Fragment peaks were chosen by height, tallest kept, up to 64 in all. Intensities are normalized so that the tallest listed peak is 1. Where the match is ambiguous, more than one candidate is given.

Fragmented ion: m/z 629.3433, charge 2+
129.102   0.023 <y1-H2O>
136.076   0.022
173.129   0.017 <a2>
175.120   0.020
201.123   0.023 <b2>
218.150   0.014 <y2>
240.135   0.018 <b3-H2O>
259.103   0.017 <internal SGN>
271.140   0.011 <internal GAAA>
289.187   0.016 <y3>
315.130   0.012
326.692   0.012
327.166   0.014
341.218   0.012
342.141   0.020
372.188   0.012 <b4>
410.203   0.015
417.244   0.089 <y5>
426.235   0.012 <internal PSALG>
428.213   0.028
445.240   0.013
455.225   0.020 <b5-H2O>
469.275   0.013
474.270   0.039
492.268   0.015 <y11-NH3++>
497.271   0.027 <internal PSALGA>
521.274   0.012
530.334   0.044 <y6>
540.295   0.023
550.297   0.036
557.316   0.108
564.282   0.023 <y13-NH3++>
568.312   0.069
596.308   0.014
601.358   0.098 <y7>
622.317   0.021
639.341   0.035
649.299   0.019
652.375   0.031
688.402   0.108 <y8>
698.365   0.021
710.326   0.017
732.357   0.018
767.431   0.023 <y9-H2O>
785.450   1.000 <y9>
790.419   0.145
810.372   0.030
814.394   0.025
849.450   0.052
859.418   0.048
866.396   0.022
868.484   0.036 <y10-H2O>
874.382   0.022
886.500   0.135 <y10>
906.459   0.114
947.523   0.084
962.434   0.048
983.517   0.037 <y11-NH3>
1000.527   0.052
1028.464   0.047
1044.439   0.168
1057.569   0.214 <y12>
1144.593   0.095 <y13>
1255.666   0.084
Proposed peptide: LSGNTPSALGAAAK (prob. 0.99)
Modified residues: none
Chemical formula: C53H92N16O19
Mass error: -0.3 ppm
Intensity explained: 57%
Taxon: Chlamydomonas reinhardtii
Residues the ladder does not order: G3-N4, G10-A11, A13-K14

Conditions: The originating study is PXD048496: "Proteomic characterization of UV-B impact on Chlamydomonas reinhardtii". The origin of the sample is Chlamydomonas reinhardtii. Experimental condition: material: cells, membrane-enriched pellet; treatment: UV-B; time: 16 h; medium: High Salt Medium. The protease here was trypsin. MS/MS acquired on Q Exactive HF.